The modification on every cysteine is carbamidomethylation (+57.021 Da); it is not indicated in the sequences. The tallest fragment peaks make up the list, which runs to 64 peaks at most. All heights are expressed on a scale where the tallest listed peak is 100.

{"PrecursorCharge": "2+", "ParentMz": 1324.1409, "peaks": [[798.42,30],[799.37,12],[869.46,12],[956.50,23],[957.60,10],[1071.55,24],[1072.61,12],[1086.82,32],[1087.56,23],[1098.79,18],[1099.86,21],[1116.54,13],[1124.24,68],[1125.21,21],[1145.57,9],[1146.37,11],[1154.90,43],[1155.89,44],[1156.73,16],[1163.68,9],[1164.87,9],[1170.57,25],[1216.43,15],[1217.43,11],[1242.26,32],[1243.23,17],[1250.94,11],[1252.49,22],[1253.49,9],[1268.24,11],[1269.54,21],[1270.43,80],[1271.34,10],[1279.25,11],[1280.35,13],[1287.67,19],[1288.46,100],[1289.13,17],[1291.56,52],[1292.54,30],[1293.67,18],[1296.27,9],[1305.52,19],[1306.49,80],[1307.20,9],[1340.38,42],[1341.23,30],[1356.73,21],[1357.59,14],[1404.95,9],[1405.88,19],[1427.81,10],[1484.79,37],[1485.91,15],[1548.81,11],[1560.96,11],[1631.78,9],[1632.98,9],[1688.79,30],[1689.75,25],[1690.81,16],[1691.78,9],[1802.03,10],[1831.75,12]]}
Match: AAAACGGTDALGFGASVVDSAPLDQVAR - 99%
Formula: C111H179N33O40S; Monoisotopic mass: 2646.2708 Da; Matched intensity: 38%; Cleavages seen: 13 of 27; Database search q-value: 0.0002; Source protein: Nucleoporin Nup133/Nup155-like N-terminal domain-containing protein (CHLRE_12g521750v5, A0A2K3D472); Protein's organism: Chlamydomonas reinhardtii; Residues the ladder does not order: A2-A10, P22-R28
Ions assigned: [(798.42, "y7"), (799.37, "y7 isotope"), (869.46, "y8"), (956.50, "y9"), (957.60, "y9 isotope"), (1071.55, "y10"), (1072.61, "y10 isotope"), (1145.57, "b13-H2O"), (1170.57, "y11"), (1269.54, "y12"), (1288.46, "y27^2"), (1291.56, "b15"), (1292.54, "b15 isotope"), (1356.73, "y13"), (1357.59, "y13 isotope"), (1427.81, "y14"), (1484.79, "y15"), (1485.91, "y15 isotope"), (1631.78, "y16"), (1632.98, "y16 isotope"), (1688.79, "y17"), (1689.75, "y17 isotope"), (1802.03, "y18"), (1831.75, "b21-H2O")]

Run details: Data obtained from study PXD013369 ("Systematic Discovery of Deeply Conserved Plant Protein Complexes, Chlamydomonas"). The sample is from Chlamydomonas reinhardtii. Conditions of this sample: run type: fraction series; strain: UTEX 2337 (cell wall-less); material: whole cells; extract: nuclear extract (CelLytic PN kit); method: size exclusion fractionation (BioSep-SEC-s4000), Orbitrap Fusion; fraction: 14. Proteolysis was carried out with trypsin. Fragment tolerance: 0.5 m/z.